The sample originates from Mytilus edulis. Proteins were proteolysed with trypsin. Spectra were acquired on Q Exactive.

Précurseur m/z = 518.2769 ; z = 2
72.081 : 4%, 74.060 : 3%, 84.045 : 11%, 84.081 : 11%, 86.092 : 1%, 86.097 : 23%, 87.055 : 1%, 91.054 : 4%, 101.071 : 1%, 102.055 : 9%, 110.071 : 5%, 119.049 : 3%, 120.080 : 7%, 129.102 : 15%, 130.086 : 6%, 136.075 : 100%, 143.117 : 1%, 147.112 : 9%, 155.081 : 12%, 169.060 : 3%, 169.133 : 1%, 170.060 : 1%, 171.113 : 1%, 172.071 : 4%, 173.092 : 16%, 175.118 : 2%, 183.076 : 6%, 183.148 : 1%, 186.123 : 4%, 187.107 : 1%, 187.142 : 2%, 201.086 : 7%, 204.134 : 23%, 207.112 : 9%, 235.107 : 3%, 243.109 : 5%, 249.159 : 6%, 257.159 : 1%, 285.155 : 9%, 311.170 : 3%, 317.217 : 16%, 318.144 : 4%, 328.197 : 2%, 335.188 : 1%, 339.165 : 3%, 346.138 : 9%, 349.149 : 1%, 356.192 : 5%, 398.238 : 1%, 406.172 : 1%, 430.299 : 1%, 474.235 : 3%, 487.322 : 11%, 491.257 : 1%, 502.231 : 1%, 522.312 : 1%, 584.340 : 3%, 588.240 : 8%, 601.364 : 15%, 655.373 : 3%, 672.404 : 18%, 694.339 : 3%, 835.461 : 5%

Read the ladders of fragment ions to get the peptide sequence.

Neutral mass 1034.539 Da (precursor m/z 518.2769, 2+).

Reading from the C-terminal end, the y series starts at water plus a proton (19.018):
y1 147.112: +128.094 = K
y2 204.134: +57.022 = G
y3 317.217: +113.083 = L/I
y4 430.299: +113.082 = L/I
y5 487.322: +57.023 = G
y6 601.364: +114.042 = N
y7 672.404: +71.040 = A
y8 835.461: +163.057 = Y
End of the y ladder to MH+: 200.09 = a gap consistent with A + E

The steps fix [200.09 Da]YANGLLGK, where a mass stands for residues that they leave open. Read L as L or I.

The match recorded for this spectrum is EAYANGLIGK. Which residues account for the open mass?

Gap 200.09 -> EA (200.080)
Calculated mass 1034.540 Da; observed 1034.539 Da.

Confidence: 99%
Peak identities:
  84.045 imm(E-H2O)
  84.081 imm(K-NH3)
  86.097 imm(L/I)
  87.055 imm(N)
  102.055 a1+
  129.102 y1-H2O+
  130.086 y1-NH3+
  136.075 imm(Y)
  143.117 internal-GL-CO
  147.112 y1+
  171.113 internal-GL
  172.071 internal-NG
  173.092 a2+
  183.076 b2-H2O+
  186.123 y2-H2O+
  187.107 y2-NH3+
  201.086 b2+
  204.134 y2+
  207.112 internal-AY-CO
  235.107 internal-AY
  243.109 internal-ANG
  285.155 internal-NGL
  317.217 y3+
  346.138 b3-H2O+
  349.149 internal-YAN
  356.192 internal-ANGL
  398.238 internal-NGLI
  406.172 internal-YANG
  430.299 y4+
  487.322 y5+
  584.340 y6-NH3+
  588.240 b6-H2O+
  601.364 y6+
  655.373 y7-NH3+
  672.404 y7+
  835.461 y8+